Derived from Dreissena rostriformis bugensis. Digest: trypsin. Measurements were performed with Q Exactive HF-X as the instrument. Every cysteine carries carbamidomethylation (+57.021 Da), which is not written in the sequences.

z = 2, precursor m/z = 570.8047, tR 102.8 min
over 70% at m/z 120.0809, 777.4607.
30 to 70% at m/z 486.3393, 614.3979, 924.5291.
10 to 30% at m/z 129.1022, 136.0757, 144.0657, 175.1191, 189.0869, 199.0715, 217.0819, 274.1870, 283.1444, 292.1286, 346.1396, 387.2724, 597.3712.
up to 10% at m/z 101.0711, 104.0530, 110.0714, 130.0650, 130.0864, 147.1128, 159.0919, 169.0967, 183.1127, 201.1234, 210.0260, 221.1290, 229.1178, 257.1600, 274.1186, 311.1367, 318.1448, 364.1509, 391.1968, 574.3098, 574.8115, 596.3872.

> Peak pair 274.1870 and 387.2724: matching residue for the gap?
The step is 113.0854; leucine or isoleucine (L/I) has residue mass 113.0841 and matches it.

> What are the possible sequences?
DTFYQVIVR, probability 0.99

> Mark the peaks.
immonium Q: 101.07
immonium F: 120.08
immonium Y: 136.08
y1: 175.12
a2: 189.09
b2-H2O: 199.07
b2: 217.08
y2-NH3: 257.16
y2: 274.19
int. FY-CO: 283.14
int. YQ: 292.13
int. FY: 311.14
b3-H2O: 346.14
b3: 364.15
y3: 387.27
int. YQV: 391.20
y4: 486.34
y5-NH3: 597.37
y5: 614.40
y6: 777.46
y7: 924.53

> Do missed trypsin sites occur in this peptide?
None.

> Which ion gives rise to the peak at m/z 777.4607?
The peak at m/z 777.4607 is y6: the last 6 residues (YQVIVR), charge 1+.

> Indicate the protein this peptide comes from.
Carboxypeptidase (DPMN_057838, A0A9D4C0Z6, Dreissena polymorpha), residues 441 to 449.

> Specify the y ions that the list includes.
y1, y2, y3, y4, y5, y6 and y7.